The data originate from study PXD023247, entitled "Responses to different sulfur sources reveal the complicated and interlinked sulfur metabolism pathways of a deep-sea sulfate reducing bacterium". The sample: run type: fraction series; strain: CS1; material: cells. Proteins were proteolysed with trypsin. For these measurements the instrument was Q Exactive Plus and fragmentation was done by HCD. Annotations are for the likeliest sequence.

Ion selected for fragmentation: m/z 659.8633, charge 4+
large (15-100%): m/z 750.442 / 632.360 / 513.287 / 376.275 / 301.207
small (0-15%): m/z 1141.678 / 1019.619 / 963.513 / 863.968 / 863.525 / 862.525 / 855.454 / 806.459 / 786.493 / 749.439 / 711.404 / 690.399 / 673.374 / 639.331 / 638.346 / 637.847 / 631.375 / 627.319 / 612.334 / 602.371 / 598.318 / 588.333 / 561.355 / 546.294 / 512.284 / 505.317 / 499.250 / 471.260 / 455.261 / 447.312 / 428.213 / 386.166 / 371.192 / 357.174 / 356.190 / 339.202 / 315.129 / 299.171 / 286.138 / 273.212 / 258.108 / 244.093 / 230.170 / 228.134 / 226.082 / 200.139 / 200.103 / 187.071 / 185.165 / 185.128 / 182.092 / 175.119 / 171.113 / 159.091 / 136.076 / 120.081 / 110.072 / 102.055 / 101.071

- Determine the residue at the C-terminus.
  Lysine, K.

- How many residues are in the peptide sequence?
  Residues: 23.

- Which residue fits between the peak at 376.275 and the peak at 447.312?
  The gap amounts to 71.037; the matching residue is alanine (A) at residue mass 71.037.

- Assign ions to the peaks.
  101.071 [a2+] | 102.055 [immonium E] | 110.072 [immonium H] | 136.076 [immonium Y] | 230.170 [tag ion] | 258.108 [internal DAA] | 286.138 [internal GID] | 299.171 [internal VAQ] | 315.129 [internal AQD] | 339.202 [internal PQL] | 357.174 [b4+] | 371.192 [internal IDAA] | 376.275 [y1+] | 386.166 [internal AQDA] | 428.213 [b5+] | 447.312 [y2+] | 499.250 [b6+] | 561.355 [y3+] | 612.334 [b7+] | 673.374 [y4-NH3+] | 690.399 [y4+] | 711.404 [b8+] | 806.459 [y12++] | 855.454 [y13-NH3++] | 863.968 [y13++] | 963.513 [y15++] | 1141.678 [y8+]

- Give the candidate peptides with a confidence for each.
  AGIDAAIVAQDAVYHPQLIENAK(tmt) (confidence 0.98)

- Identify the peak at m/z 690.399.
  The signal at m/z 690.399 corresponds to y4+, namely the last 4 residues (ENAK), charge 1+.

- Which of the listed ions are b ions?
  b4, b5, b6, b7 and b8.

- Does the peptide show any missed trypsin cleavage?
  Missed cleavages: none.